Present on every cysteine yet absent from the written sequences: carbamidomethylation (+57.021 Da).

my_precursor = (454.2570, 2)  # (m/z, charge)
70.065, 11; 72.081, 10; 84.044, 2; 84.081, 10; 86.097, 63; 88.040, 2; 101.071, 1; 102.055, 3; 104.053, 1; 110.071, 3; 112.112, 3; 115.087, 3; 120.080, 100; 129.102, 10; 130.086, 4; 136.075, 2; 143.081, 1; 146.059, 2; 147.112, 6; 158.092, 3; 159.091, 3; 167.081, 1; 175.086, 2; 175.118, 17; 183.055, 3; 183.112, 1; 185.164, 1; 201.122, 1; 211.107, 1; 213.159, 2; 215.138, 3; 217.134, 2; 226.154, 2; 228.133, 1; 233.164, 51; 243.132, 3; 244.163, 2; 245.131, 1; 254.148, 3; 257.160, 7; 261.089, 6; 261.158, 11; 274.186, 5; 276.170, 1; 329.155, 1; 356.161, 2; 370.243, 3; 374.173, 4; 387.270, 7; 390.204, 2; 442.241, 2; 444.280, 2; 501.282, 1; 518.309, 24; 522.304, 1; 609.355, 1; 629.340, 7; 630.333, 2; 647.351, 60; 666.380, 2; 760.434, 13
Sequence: FLEMIVR (prob. 99%)
Mods: none
Chemical formula: C42H70N10O10S
Theoretical neutral mass: 906.4997 Da
Cleavages seen: 6 of 6
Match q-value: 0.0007
Peak identities: y(1) +R = 175.118, y(2) +V = 274.186, y(3) +I = 387.270, y(4) +M = 518.309, y(5) +E = 647.351, y(6) +L = 760.434, b(2) +FL = 261.158, b(3) +E = 390.204, y(1)-NH3 = 158.092, y(2)-NH3 = 257.160, y(3)-NH3 = 370.243, y(4)-NH3 = 501.282, y(5)-H2O = 629.340, a(2) = 233.164, int(IV-CO) = 185.164, int(IV) = 213.159, int(LE-CO) = 215.138, int(MI-CO) = 217.134, int(LE) = 243.132, int(MI) = 245.131, int(EM) = 261.089, int(LEM-H2O) = 356.161, int(LEM) = 374.173, Imm-V = 72.081, Imm-E-H2O = 84.044, Imm-L/I = 86.097, Imm-E = 102.055, Imm-M = 104.053, Imm-F = 120.080

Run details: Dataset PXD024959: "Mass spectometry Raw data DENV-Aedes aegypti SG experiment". Organisms in this study: Aedes aegypti and Dengue virus. For digestion, trypsin was used.